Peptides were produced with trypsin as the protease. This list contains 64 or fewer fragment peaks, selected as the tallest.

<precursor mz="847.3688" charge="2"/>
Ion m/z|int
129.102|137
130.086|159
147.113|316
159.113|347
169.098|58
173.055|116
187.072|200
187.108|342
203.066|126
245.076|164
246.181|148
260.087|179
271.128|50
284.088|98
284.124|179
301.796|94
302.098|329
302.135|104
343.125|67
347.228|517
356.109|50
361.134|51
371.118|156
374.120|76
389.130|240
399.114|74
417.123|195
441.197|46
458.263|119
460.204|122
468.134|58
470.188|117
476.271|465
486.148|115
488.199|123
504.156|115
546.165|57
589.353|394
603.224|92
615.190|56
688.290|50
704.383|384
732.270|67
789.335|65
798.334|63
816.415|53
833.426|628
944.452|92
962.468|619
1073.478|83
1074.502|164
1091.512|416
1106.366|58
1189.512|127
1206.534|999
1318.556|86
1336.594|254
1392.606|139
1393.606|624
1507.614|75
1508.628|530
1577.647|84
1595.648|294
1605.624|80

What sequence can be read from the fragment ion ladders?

The precursor sits at m/z 847.3688 with charge 2+, so the neutral mass is 1692.723 Da.

y series, C-terminal residue first, counted from water plus a proton (19.018):
y1 147.113: +128.095 = K
y2 246.181: +99.068 = V
y3 347.228: +101.047 = T
y4 476.271: +129.043 = E
y5 589.353: +113.082 = L/I
y6 704.383: +115.030 = D
y7 833.426: +129.043 = E
y8 962.468: +129.042 = E
y9 1091.512: +129.044 = E
y10 1206.534: +115.022 = D
y? 1392.606: +186.072 = a gap, perhaps W, or A + D, or E + G
Last y ion to MH+: 301.12 = a gap, perhaps D + W

b ions in order from the N-terminus, measured from a proton (1.007):
b2 187.108: +186.101 = a gap, perhaps S + V
b3 302.135: +115.027 = D
b? 488.199: +186.064 = a gap, perhaps W, or A + D, or E + G
b? 603.224: +115.025 = D
b? 732.270: +129.046 = E

So far the sequence reads {186.101}D{186.064}DEEEDLETVK, with masses in place of the unread parts. L = Leu or Ile.

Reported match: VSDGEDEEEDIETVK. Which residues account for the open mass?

- VS: calculated 186.100, observed 186.101
- GE: calculated 186.064, observed 186.064
The whole peptide comes to 1692.721 Da, against 1692.723 measured.

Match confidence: high, 99%
Peak identities: 129.102 y1-H2O+; 130.086 y1-NH3+; 147.113 y1+; 159.113 a2+; 169.098 b2-H2O+; 173.055 internal DG; 187.072 internal GE; 187.108 b2+; 203.066 internal SD; 245.076 internal ED; 246.181 y2+; 260.087 internal SDG; 284.088 internal DGE-H2O; 284.124 b3-H2O+; 302.098 internal DGE; 302.135 b3+; 347.228 y3+; 356.109 internal EDE-H2O; 374.120 internal EDE; 389.130 internal SDGE; 417.123 internal DGED; 458.263 y4-H2O+; 460.204 a5+; 470.188 b5-H2O+; 476.271 y4+; 488.199 b5+; 589.353 y5+; 603.224 b6+; 688.290 y12-NH3++; 704.383 y6+; 732.270 b7+; 833.426 y7+; 944.452 y8-H2O+; 962.468 y8+; 1091.512 y9+; 1189.512 y10-NH3+; 1206.534 y10+; 1318.556 y11-NH3+; 1392.606 y12+; 1577.647 y14-NH3+